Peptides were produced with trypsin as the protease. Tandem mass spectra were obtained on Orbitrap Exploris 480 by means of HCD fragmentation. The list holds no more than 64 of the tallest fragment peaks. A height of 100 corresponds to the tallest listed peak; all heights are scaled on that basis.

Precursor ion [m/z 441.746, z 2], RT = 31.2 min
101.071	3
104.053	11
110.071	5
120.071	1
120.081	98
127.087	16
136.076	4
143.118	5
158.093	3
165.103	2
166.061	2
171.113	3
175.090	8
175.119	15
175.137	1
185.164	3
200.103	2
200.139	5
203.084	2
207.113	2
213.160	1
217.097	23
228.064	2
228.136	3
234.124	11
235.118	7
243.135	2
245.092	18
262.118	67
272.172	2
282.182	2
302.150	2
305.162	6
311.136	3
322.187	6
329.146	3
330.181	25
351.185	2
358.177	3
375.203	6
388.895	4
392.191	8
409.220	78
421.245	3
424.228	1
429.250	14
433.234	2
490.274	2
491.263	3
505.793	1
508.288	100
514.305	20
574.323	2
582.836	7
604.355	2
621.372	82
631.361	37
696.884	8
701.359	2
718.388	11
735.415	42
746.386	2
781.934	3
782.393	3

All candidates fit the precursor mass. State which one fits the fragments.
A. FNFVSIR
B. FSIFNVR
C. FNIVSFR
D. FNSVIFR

Answer: C
The b and y ions that match come to 4 for A, 2 for B, 8 for C and 5 for D.

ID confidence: 99%
Fragment ions: 120.081 [immonium F]; 158.093 [y1-NH3]; 175.119 [y1]; 185.164 [int IV-CO]; 200.139 [int NI-CO]; 213.160 [int IV]; 228.136 [int NI]; 234.124 [a2]; 245.092 [b2-NH3]; 262.118 [b2]; 305.162 [y2-NH3]; 322.187 [y2]; 358.177 [b3-NH3]; 375.203 [b3]; 392.191 [y3-NH3]; 409.220 [y3]; 433.234 [p-NH3^2]; 490.274 [y4-H2O]; 491.263 [y4-NH3]; 508.288 [y4]; 621.372 [y5]; 718.388 [y6-NH3]; 735.415 [y6]